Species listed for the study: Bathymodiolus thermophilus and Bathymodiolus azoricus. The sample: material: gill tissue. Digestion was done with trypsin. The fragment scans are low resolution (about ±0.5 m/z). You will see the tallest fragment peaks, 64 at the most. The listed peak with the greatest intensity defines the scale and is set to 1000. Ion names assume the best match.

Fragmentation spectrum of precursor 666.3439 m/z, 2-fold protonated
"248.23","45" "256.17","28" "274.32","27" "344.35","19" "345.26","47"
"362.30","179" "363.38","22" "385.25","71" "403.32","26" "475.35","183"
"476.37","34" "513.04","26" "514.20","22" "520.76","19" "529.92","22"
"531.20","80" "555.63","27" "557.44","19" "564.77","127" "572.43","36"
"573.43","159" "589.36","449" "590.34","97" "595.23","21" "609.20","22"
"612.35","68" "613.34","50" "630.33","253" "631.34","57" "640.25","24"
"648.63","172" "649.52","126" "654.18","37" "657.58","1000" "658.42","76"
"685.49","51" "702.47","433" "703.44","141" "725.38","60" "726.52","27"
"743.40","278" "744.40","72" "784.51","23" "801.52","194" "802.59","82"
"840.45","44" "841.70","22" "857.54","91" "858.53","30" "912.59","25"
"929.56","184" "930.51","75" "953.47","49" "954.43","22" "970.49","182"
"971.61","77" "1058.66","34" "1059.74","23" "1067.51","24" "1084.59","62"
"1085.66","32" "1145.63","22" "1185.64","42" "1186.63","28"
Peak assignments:
* 248.23 = y2
* 362.30 = y3
* 475.35 = y4
* 589.36 = y5
* 702.47 = y6
* 801.52 = y7
* 929.56 = y8
* 1058.66 = y9
* 529.92 = y9++
* 1145.63 = y10
* 573.43 = y10++
* 403.32 = b4
* 531.20 = b5
* 630.33 = b6
* 743.40 = b7
* 857.54 = b8
* 970.49 = b9
* 1084.59 = b10
* 1185.64 = b11
* 345.26 = y3-NH3
* 572.43 = y5-NH3
* 685.49 = y6-NH3
* 784.51 = y7-NH3
* 912.59 = y8-NH3
* 256.17 = b3-H2O
* 385.25 = b4-H2O
* 612.35 = b6-H2O
* 725.38 = b7-H2O
* 840.45 = b8-NH3
* 953.47 = b9-NH3
* 1067.51 = b10-NH3
* 657.58 = p-H2O++
* 363.38 = y3 iso1
* 476.37 = y4 iso1
* 590.34 = y5 iso1
* 631.34 = b6 iso1
* 703.44 = y6 iso1
* 726.52 = b7-H2O iso1
* 744.40 = b7 iso1
* 802.59 = y7 iso1
* 858.53 = b8 iso1
* 930.51 = y8 iso1
* 954.43 = b9-NH3 iso1
* 971.61 = b9 iso1
* 1059.74 = y9 iso1
* 1085.66 = b10 iso1
* 1186.63 = b11 iso1
Best match: DASEQVLNLNTK
Confidence in the match: near certain, 99%
Mods: none | Chemical formula: C55H94N16O22 | Error: +0.3 ppm | Explained intensity: 86% | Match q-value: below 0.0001 | Residues whose order the peaks leave open: D1-A2